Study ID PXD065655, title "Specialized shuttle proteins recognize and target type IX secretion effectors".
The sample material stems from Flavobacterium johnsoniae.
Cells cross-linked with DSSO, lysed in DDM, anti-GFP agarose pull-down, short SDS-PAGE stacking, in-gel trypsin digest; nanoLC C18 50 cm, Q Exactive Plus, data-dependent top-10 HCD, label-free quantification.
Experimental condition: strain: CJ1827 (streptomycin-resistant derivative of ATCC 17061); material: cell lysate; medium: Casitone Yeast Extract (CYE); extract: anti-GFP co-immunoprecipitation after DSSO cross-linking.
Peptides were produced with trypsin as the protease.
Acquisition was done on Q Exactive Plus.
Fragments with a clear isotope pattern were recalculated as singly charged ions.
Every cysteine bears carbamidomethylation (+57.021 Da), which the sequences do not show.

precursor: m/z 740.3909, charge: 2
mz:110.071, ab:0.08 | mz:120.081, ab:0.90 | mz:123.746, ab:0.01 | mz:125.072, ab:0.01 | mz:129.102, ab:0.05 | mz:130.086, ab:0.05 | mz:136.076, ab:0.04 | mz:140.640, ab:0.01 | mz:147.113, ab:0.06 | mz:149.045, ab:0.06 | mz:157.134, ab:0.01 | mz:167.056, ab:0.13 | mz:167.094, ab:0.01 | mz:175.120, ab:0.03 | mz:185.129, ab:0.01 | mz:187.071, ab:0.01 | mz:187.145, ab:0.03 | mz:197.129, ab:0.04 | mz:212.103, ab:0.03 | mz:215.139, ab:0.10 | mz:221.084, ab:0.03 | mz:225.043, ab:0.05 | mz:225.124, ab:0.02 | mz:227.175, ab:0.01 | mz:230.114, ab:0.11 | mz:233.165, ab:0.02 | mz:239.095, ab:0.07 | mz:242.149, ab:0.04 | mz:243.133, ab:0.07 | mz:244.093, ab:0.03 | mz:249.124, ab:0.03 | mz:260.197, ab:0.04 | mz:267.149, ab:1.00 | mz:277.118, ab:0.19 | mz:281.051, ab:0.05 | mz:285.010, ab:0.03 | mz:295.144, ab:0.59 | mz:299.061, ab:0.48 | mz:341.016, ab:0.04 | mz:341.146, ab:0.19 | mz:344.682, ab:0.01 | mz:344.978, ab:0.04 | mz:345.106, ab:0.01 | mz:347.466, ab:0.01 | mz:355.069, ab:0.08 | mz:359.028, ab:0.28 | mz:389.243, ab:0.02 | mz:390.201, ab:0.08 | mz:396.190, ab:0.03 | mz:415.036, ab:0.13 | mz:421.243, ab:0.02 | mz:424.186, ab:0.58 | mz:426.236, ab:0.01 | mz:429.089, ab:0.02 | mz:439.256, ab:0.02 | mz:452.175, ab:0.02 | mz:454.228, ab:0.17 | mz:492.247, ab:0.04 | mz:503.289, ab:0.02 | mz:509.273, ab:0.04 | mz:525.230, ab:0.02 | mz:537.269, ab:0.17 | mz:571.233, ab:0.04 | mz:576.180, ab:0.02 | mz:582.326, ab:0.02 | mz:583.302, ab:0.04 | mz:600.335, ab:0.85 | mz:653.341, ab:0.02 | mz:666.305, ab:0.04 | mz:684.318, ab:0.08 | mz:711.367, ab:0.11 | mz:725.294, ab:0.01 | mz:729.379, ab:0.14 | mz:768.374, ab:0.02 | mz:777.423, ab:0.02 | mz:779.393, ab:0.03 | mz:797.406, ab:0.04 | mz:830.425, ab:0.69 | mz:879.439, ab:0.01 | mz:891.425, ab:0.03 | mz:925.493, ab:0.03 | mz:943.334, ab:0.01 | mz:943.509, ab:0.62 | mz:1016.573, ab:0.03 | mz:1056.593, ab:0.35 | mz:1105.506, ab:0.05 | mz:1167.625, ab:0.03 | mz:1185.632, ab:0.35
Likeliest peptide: FFEILTEPNEIK
Assignment confidence: 99%
Modified residues: none
Error: +1.0 ppm
Matched intensity: 76%
Bonds covered: 9 of 11
Measured neutral mass: 1478.767 Da
Stretches of unproven order: P8-N9
Annotated peaks: 120.081 = F immonium; 129.102 = y1-H2O; 130.086 = y1-NH3; 147.113 = y1; 187.145 = LT-CO internal; 197.129 = LT-H2O internal; 212.103 = PN internal; 215.139 = LT internal; 225.124 = EI-H2O internal; 227.175 = IL internal; 243.133 = EI internal; 244.093 = NE internal; 249.124 = FE-CO internal; 260.197 = y2; 267.149 = a2; 277.118 = FE internal; 295.144 = b2; 341.146 = EPN internal; 389.243 = y3; 390.201 = FEI internal; 396.190 = a3; 424.186 = b3; 454.228 = PNEI internal; 503.289 = FEIL internal; 509.273 = a4; 537.269 = b4; 582.326 = y5-H2O; 583.302 = y5-NH3; 600.335 = y5; 711.367 = y6-H2O; 729.379 = y6; 830.425 = y7; 925.493 = y8-H2O; 943.509 = y8; 1056.593 = y9; 1167.625 = y10-H2O; 1185.632 = y10